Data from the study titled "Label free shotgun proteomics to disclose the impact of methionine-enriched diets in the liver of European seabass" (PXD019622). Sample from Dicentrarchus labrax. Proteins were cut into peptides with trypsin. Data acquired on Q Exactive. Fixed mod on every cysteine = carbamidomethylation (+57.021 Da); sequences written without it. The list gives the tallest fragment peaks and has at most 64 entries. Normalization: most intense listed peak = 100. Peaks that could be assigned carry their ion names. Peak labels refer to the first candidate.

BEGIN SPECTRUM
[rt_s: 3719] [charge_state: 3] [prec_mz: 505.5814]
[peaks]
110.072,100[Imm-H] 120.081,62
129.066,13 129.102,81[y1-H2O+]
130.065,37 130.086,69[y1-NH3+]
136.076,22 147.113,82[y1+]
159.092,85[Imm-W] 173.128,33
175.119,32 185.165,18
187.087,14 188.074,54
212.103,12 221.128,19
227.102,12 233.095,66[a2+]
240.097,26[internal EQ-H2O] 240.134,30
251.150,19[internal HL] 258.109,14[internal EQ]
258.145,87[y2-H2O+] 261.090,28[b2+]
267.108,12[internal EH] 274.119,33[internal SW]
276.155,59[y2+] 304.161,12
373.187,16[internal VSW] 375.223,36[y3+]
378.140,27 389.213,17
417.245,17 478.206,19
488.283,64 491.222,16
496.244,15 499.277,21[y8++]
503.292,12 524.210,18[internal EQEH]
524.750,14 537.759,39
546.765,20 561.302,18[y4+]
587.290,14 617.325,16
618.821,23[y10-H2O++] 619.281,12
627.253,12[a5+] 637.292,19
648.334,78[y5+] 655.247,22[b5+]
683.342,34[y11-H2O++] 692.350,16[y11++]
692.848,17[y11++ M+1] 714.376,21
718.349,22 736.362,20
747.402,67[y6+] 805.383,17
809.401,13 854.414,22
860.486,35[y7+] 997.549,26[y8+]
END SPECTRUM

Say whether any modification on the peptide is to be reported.
Nope.

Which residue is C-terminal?
Lysine (K).

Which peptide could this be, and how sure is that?
MEQEHLVSWVEK (high)
Likely interfering peptide: RTFAYTNHTVLPEALER, 4+, precursor 505.27. Ions: y1+ 175.119, y2+ 304.161, y3+ 417.245, y4+ 488.283, y5+ 617.325, y6+ 714.376, b7+ 854.414